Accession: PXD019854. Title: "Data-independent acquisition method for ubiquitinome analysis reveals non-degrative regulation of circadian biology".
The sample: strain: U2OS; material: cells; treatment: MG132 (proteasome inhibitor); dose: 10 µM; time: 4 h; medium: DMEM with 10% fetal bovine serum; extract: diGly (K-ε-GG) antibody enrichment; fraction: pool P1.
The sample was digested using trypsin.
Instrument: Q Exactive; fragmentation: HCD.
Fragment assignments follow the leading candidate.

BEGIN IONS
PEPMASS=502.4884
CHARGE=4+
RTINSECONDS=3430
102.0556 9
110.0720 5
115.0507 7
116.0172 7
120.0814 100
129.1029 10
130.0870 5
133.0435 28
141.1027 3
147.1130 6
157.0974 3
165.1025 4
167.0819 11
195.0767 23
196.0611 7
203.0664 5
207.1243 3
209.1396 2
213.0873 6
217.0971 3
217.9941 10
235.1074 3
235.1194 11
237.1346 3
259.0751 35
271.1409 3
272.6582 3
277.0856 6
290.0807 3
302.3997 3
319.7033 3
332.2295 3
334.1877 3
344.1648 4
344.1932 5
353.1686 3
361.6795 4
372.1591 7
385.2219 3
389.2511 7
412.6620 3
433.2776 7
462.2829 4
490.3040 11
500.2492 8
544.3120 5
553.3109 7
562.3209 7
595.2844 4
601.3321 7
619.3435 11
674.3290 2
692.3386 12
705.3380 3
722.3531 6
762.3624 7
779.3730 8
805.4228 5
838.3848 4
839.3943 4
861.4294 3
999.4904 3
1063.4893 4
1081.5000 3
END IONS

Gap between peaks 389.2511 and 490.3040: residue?
Gap 101.0529: threonine (T), residue mass 101.0477.

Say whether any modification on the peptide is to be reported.
Yes. Present: oxidation on M2, carbamidomethylation on C12 and a diglycine remnant of ubiquitin on K15.

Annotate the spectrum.
120.0814 [F immonium], 259.0751 [b2-H2O+], 133.0435 [C(cam) immonium], 692.3386 [y11++], 490.3040 [y3+], 235.1194 [int. PH], 619.3435 [y4+], 129.1029 [y1-H2O+], 102.0556 [a1+], 779.3730 [y5+], 389.2511 [y2+], 601.3321 [y4-H2O+], 372.1591 [b3-H2O+], 762.3624 [b7-H2O+], 147.1130 [y1+], 277.0856 [b2+], 213.0873 [b2-CH4SO+], 110.0720 [H immonium], 130.0870 [y1-NH3+], 344.1932 [int. TK(gg)], 203.0664 [int. SD], 1063.4893 [b10-H2O+], 157.0974 [int. VG], 207.1243 [int. PH-CO], 861.4294 [b8-H2O+], 705.3380 [b6-H2O+], 237.1346 [int. HV], 1081.5000 [b10+], 290.0807 [int. C(cam)E], 334.1877 [int. PHV], 209.1396 [int. HV-CO]

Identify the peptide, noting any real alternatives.
EM(ox)LPHVGVSDFC(cam)ETK(gg)K [0.99]

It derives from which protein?
DNA-directed RNA polymerase II subunit RPB2 (POLR2B, P30876), residues 346 to 361.